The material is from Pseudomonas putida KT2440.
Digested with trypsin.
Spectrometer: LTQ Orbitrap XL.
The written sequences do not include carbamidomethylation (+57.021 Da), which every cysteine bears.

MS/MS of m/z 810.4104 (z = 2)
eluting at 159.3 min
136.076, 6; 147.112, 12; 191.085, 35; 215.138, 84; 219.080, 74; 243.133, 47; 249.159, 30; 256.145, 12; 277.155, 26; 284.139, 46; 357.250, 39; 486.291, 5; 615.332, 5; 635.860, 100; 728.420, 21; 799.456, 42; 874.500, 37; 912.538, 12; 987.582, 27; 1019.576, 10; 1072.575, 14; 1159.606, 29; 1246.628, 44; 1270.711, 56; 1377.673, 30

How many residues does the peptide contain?
14 amino acid residues.

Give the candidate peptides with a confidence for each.
#1 EIMSSCLALEEPLK 0.90

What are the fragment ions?
147.112 y1 | 191.085 int(MS-CO) | 215.138 a2 | 219.080 int(MS) | 243.133 b2 | 357.250 y3 | 486.291 y4 | 615.332 y5 | 728.420 y6 | 799.456 y7 | 912.538 y8 | 1072.575 y9 | 1159.606 y10 | 1246.628 y11 | 1377.673 y12

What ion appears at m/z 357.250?
m/z 357.250 is identified as y3, representing the last 3 residues (PLK), charge 1+.

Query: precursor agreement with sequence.
With a calculated m/z of 810.4046, the error comes to +7.2 ppm.

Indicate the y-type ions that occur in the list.
y1, y3, y4, y5, y6, y7, y8, y9, y10, y11 and y12.